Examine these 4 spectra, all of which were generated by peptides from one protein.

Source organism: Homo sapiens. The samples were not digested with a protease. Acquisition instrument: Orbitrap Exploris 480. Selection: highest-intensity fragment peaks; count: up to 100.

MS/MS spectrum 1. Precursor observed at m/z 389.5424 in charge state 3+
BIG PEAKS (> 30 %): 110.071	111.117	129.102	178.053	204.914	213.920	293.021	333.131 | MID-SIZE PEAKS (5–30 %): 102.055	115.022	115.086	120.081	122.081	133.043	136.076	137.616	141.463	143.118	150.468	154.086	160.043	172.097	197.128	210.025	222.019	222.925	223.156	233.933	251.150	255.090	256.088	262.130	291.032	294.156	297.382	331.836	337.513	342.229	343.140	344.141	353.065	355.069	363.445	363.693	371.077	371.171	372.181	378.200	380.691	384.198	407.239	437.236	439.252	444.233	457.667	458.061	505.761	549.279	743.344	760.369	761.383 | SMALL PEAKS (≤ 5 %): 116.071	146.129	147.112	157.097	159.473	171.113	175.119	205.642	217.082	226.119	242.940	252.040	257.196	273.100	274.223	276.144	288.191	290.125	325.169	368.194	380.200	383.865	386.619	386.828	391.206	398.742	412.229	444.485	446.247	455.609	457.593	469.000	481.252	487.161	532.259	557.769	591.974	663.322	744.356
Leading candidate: GVHIPNC[Carbamidomethyl]DKK-[Amidated] [99%]
Fragment assignments: {"a2": 129.102, "imm H": 110.071, "y8+++": 337.513, "b3": 294.156, "y6++": 380.691, "y6": 760.369, "y7++": 437.236, "y6-NH3++": 372.181, "b4": 407.239, "y4": 549.279, "imm C(cam)": 133.043, "y6-NH3": 743.344, "y8++": 505.761, "y2++": 137.616, "prec-NH3+++ iso1": 384.198, "y2": 274.223, "b2": 157.097, "y1": 146.129, "internal PNC[Carbamidomethyl]D": 487.161, "prec-NH3+++": 383.865, "y2-NH3": 257.196, "b3-H2O": 276.144, "y4-NH3": 532.259, "y5": 663.322}

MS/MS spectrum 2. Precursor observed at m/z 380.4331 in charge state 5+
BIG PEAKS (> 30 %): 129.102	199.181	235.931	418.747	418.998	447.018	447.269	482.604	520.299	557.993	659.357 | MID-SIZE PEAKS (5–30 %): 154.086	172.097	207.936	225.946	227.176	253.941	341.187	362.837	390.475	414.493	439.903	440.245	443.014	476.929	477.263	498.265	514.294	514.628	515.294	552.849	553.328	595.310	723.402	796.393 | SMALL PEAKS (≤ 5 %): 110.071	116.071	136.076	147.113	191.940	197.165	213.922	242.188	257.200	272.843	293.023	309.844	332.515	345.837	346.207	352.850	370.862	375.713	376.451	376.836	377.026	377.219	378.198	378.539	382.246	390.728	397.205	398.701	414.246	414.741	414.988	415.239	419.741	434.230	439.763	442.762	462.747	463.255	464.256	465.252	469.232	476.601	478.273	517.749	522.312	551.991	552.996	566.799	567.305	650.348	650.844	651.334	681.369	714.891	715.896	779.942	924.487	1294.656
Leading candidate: IIIIKKGHAKDSQRYK [99%]
Fragment assignments: {"y13+++": 520.299, "a2": 199.181, "y1-H2O": 129.102, "y14+++": 557.993, "y12+++": 482.604, "y11++": 659.357, "b2": 227.176, "y12++": 723.402, "y10++": 595.310, "y5++": 341.187, "y11+++": 439.903, "y6": 796.393, "y8++": 498.265, "prec-NH3^5": 377.026, "y5": 681.369, "y6++": 398.701, "y11-NH3++": 650.844, "y1": 147.113, "y10+++": 397.205, "y7++": 462.747, "imm Y": 136.076, "y12-NH3++": 714.891, "y11-H2O++": 650.348, "y9++": 566.799, "y9+++": 378.198, "y13++": 779.942, "prec-H2O^5": 376.836, "imm H": 110.071, "y8+++": 332.515, "y7": 924.487}

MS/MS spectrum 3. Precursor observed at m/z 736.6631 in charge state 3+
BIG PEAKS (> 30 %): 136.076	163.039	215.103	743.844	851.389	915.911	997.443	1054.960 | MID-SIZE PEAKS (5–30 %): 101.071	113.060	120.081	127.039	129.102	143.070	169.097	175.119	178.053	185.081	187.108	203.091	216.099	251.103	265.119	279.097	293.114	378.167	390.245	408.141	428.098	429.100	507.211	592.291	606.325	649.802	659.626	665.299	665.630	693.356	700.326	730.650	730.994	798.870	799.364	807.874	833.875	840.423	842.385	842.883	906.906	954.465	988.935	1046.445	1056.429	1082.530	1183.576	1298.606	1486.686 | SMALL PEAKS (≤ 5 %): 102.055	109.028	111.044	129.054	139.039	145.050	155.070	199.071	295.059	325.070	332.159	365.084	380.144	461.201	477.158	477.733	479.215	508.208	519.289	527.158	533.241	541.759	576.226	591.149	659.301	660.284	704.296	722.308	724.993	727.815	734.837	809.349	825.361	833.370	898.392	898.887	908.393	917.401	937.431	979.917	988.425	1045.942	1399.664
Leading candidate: VDYESQSTDTQNFSSESKR [99%]
Fragment assignments: {"y15++": 851.389, "imm Y": 136.076, "y13++": 743.844, "y17++": 997.443, "y16++": 915.911, "b2": 215.103, "y18++": 1054.960, "y6": 693.356, "a2": 187.108, "internal YE": 293.114, "y8": 954.465, "y14++": 807.874, "b3": 378.167, "y12++": 700.326, "y14-NH3++": 799.364, "y7": 840.423, "y15-NH3++": 842.883, "y16-H2O++": 906.906, "internal YE-CO": 265.119, "y17+++ iso1": 665.630, "internal DY-CO": 251.103, "y15-H2O++": 842.385, "y10": 1183.576, "y1": 175.119, "b4": 507.211, "y5": 606.325, "internal SQ": 216.099, "y9": 1082.530, "y17-NH3++": 988.935, "y11": 1298.606, "internal DYE": 408.141, "y17+++": 665.299, "y10++": 592.291, "y18-NH3++": 1046.445, "y3": 390.245, "prec-H2O+++": 730.650, "imm F": 120.081, "y14-H2O++": 798.870, "prec-NH3+++": 730.994, "y11++": 649.802, "y13": 1486.686, "imm Q": 101.071, "internal DY": 279.097, "y12": 1399.664, "a4": 479.215, "y8-NH3": 937.431, "y18-H2O++": 1045.942, "internal YES": 380.144, "y17-H2O++": 988.425, "y8++": 477.733, "internal YESQ": 508.208, "imm E": 102.055, "y13-H2O++": 734.837, "b5-H2O": 576.226, "b6-H2O": 704.296, "y4": 519.289, "b6": 722.308, "y9++": 541.759}

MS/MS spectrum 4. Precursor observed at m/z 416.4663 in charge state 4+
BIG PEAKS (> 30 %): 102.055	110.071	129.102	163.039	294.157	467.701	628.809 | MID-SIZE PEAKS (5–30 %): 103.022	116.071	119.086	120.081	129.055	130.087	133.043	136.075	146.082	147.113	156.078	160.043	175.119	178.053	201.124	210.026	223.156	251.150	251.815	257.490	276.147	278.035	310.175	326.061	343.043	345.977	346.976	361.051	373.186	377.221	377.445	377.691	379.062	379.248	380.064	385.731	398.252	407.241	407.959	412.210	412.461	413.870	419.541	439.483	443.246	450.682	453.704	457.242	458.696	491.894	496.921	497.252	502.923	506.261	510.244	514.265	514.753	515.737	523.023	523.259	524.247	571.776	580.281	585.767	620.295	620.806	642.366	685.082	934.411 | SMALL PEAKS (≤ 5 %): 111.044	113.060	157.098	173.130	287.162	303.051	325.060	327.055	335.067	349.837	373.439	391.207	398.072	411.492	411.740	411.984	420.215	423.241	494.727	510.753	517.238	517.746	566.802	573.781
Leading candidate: GVHIPNC[Carbamidomethyl]DKKGFYK [99%]
Fragment assignments: {"a2": 129.102, "imm H": 110.071, "b3": 294.157, "y10++": 628.809, "y12+++": 502.923, "y8++": 523.259, "internal HI-CO": 223.156, "y12++++": 377.445, "b4": 407.241, "prec-NH3++++ iso1": 412.461, "prec-NH3++++": 412.210, "y12++++ iso1": 377.691, "imm F": 120.081, "y1": 147.113, "internal HI": 251.150, "y9++": 580.281, "y4": 514.265, "imm Y": 136.075, "y2": 310.175, "y10-NH3++": 620.295, "y10+++": 419.541, "y6+++": 257.490, "imm C(cam)": 133.043, "y1-NH3": 130.087, "y7++": 443.246, "y6++": 385.731, "y5": 642.366, "y3": 457.242, "y8-NH3++": 514.753, "y9-NH3++": 571.776, "b3-H2O": 276.147, "a4": 379.248, "y6-NH3++": 377.221, "b2": 157.098}

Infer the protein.
Insulin-like growth factor-binding protein 3 (IGFBP3, P17936).

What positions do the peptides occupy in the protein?
IIIIKKGHAKDSQRYK (172-187), VDYESQSTDTQNFSSESKR (188-206), GVHIPNCDKK (234-243), GVHIPNCDKKGFYK (234-247).

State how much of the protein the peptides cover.
Covered: 49 of 291 residues = 17%.